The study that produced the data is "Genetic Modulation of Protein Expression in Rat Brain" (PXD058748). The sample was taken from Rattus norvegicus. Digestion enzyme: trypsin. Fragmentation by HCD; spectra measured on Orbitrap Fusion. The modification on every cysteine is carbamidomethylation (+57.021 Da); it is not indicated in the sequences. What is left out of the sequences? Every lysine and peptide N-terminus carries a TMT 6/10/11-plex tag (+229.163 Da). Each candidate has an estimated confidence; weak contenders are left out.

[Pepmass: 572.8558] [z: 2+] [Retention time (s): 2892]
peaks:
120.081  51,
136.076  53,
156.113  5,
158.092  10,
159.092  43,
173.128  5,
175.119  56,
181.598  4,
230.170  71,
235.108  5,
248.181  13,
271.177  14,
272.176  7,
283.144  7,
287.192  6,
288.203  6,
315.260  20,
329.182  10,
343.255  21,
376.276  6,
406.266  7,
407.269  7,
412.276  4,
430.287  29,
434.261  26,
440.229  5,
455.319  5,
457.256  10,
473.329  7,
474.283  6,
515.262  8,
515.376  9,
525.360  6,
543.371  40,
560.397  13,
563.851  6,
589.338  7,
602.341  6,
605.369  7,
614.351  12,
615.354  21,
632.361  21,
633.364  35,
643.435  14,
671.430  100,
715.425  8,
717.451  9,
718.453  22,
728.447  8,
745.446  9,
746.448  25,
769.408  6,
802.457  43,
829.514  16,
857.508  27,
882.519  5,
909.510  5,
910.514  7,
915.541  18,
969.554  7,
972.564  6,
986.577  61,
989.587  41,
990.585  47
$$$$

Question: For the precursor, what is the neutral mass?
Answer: It is 1143.697 Da, since (m/z − 1.00728) × 2 gives that value.

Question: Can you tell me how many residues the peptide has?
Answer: It has 7 residues.

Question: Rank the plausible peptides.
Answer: ISLQWLR
Certainty: confident

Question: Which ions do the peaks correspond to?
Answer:
175.119	y1
288.203	y2
474.283	y3
602.341	y4
715.425	y5
802.457	y6
343.255	b1
430.287	b2
543.371	b3
671.430	b4
857.508	b5
158.092	y1-NH3
271.177	y2-NH3
457.256	y3-NH3
412.276	b2-H2O
525.360	b3-H2O
315.260	a1
515.376	a3
643.435	a4
829.514	a5
563.851	p-H2O^2
329.182	internal-SLQ
515.262	internal-SLQW
159.092	imm(W)
230.170	whole tag

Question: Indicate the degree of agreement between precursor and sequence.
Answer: Error in ppm: +0.3 (calculated m/z 572.8556).